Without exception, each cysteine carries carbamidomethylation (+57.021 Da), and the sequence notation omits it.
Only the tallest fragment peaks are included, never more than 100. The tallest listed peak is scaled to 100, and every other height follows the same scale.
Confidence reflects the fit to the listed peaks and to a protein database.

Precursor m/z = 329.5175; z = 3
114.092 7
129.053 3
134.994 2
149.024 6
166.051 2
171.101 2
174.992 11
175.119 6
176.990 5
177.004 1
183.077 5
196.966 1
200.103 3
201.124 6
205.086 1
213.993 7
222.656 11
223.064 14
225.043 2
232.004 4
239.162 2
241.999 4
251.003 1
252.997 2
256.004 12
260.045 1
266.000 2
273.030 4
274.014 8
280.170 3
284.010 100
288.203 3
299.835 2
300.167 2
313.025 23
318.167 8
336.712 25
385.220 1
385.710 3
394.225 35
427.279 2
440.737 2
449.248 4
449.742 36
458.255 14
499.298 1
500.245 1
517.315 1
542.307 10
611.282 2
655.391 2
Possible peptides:
1) AQDLDRIR, probability 99%
Mods: none
Chemical formula: C40H71N15O14
Mass error: +0.2 ppm
Intensity explained: 40%
Source protein: Dystrobrevin alpha (DTNA, Q9Y4J8)
Species: Homo sapiens
Peak annotations: 175.119 y1+, 288.203 y2+, 222.656 y3++, 280.170 y4++, 336.712 y5++, 394.225 y6++, 458.255 y7++, 200.103 b2+, 427.279 y3-NH3+, 542.307 y4-NH3+, 655.391 y5-NH3+, 385.220 y6-H2O++, 385.710 y6-NH3++, 449.248 y7-H2O++, 449.742 y7-NH3++, 183.077 b2-NH3+, 500.245 int(DLDR)

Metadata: The sample material stems from Homo sapiens. Protease used: trypsin. Ion dissociation was performed by HCD.